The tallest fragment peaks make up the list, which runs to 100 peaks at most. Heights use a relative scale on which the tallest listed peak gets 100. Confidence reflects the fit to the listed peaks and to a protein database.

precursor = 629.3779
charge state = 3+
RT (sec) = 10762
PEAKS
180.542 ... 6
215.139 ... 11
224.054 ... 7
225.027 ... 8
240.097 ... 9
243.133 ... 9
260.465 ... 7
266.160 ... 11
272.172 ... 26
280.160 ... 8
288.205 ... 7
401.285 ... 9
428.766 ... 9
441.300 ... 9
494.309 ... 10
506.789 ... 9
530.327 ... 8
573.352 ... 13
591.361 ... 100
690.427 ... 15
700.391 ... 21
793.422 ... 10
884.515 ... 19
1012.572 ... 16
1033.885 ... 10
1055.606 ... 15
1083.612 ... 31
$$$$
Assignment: FRWPLLAAGALVPPLHK, probability 90%
PTMs: none
Molecular formula: C93H144N24O18
Calculated mass: 1885.1090 Da
Mass error: +1.5 ppm
Cleavages seen: 7 of 16
Source protein: Endolytic murein transglycosylase (mltG, Q8KAE0)
Position in protein: 68-84
Precursor neutral mass: 1885.112 Da
Order taken from the database: F1-L5, L6-A7, A8-G9, P14-K17
Peak labels: 494.309 = y4 | 591.361 = y5 | 690.427 = y6 | 700.391 = b5 | 884.515 = b7 | 1012.572 = b9 | 506.789 = b9^2 | 1083.612 = b10 | 266.160 = y2-H2O

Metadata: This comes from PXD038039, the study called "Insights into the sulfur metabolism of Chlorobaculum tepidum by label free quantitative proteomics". Sample origin: Chlorobaculum tepidum TLS. Sample conditions: material: whole cell lysate; time: 40 hours post incubation. Enzyme used for proteolysis: trypsin. The fragmentation method was HCD.